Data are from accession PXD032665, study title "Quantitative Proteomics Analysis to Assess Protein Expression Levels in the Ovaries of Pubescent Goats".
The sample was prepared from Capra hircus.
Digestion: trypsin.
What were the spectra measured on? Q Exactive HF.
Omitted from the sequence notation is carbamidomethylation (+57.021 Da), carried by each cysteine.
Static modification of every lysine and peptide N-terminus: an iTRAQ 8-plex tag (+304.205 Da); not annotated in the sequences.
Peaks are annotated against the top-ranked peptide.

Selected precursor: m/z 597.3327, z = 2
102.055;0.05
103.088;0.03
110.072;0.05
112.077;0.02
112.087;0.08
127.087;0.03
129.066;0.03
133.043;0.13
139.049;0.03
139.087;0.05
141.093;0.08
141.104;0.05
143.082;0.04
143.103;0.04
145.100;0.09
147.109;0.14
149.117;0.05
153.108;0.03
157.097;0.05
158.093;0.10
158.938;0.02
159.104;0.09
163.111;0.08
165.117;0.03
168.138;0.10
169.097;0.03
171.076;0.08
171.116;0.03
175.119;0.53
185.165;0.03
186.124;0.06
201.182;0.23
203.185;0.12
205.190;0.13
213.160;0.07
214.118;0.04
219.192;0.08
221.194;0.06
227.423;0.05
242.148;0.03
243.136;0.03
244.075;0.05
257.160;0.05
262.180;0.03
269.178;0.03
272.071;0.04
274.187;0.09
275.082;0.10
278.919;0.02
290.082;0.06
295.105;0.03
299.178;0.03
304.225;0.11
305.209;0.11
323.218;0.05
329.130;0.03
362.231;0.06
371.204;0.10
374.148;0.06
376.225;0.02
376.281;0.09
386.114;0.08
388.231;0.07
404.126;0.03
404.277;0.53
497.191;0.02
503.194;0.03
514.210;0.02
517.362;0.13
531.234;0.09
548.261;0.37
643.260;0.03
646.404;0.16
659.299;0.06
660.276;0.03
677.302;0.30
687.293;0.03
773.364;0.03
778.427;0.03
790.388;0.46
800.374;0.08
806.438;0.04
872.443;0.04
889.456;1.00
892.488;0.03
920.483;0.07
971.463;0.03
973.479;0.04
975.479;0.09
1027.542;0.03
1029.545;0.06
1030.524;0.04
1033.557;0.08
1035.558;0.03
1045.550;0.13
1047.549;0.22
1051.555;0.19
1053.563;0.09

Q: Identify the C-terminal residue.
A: R = arginine.

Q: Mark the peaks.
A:
* 102.055 = imm. E
* 112.087 = imm. R-17
* 133.043 = imm. C(cam)
* 158.093 = y1-17
* 175.119 = y1
* 257.160 = y2-17
* 274.187 = y2
* 371.204 = y3-17
* 374.148 = internal CNV
* 386.114 = internal ECN-18
* 388.231 = y3
* 404.126 = internal ECN
* 404.277 = b1
* 503.194 = internal ECNV
* 517.362 = b2
* 531.234 = y4-17
* 548.261 = y4
* 646.404 = b3
* 659.299 = y5-18
* 660.276 = y5-17
* 677.302 = y5
* 773.364 = y6-17
* 790.388 = y6
* 806.438 = b4
* 892.488 = a5
* 920.483 = b5

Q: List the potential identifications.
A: VIECNVR
Estimated confidence: almost certain

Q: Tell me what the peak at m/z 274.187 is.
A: The ion y2 accounts for m/z 274.187: the last 2 residues (VR), charge 1+.

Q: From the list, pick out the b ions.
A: b1, b2, b3, b4 and b5.

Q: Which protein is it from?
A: Multifunctional protein CAD (CAD, A0A452FN95), residues 1212 to 1218 (not unique: other genes encoding it, 7).

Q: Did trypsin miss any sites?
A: No.